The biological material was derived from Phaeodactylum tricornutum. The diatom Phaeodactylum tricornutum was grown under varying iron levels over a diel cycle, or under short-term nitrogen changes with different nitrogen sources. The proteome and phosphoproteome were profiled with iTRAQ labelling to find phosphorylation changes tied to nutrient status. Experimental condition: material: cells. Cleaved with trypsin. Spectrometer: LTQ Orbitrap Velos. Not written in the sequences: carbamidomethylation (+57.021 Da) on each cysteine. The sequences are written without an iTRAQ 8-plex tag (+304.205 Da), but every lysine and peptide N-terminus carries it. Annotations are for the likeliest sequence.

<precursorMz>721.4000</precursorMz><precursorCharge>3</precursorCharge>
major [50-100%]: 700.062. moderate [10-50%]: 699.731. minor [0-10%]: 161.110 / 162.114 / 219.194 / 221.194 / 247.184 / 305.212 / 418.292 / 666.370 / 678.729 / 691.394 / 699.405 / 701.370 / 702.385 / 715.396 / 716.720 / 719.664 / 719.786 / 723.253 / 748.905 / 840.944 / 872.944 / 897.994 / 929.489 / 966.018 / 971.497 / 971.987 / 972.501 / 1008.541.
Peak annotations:
748.91  y11^2
872.94  y13^2 +TM[Oxidation]
418.29  b1 +I
666.37  b3 +TM[Oxidation]
966.02  b12^2
840.94  y13-64^2
700.06  p-64^3
715.40  p-18^3
305.21  intact tag
Interpretation: ITM[Oxidation]PALSSTM[Oxidation]KEGR (60%)
Measured neutral mass: 2161.178 Da